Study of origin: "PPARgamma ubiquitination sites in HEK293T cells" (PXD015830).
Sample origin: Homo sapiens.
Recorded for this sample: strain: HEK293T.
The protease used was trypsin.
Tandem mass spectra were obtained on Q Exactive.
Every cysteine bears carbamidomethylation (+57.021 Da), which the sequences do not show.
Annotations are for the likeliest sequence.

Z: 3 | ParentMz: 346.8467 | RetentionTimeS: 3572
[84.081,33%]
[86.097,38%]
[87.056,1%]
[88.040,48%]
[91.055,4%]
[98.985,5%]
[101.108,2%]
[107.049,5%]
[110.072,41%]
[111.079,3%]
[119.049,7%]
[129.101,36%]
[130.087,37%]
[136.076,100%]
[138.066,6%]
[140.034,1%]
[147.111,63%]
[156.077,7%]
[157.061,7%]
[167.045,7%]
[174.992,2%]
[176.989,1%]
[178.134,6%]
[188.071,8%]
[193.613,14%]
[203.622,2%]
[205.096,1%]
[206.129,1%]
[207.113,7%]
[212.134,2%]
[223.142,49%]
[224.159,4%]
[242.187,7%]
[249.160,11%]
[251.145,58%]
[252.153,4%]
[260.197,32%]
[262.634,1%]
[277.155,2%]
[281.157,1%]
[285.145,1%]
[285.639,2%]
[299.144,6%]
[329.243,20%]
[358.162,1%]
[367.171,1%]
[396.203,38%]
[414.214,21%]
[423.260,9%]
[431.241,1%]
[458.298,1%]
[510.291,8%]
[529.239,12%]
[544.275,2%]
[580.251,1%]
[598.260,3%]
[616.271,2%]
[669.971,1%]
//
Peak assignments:
84.08,K-17 immonium
86.10,L/I immonium
88.04,D immonium
101.11,K immonium
110.07,H immonium
129.10,y_1-18
130.09,y_1-17
136.08,Y immonium
147.11,y_1
203.62,y_3-17^2
212.13,y_3^2
242.19,y_2-18
249.16,int LY-28
251.15,b_2
260.20,y_2
277.16,int LY
396.20,b_3-18
414.21,b_3
423.26,y_3
510.29,y_4
529.24,b_4
598.26,b_5-18
616.27,b_5
Plausible peptides:
* HLYDSYIK	0.99
PTMs: none
Molecular formula: C49H71N11O14
Mass error: +0.1 ppm
Intensity explained: 76%
Backbone bonds with an ion: 6 of 7
Protein: Peroxisome proliferator-activated receptor gamma (PPARG, P37231)
Organism: Homo sapiens
Precursor neutral mass: 1037.518 Da
Order not shown by the fragments: H1-L2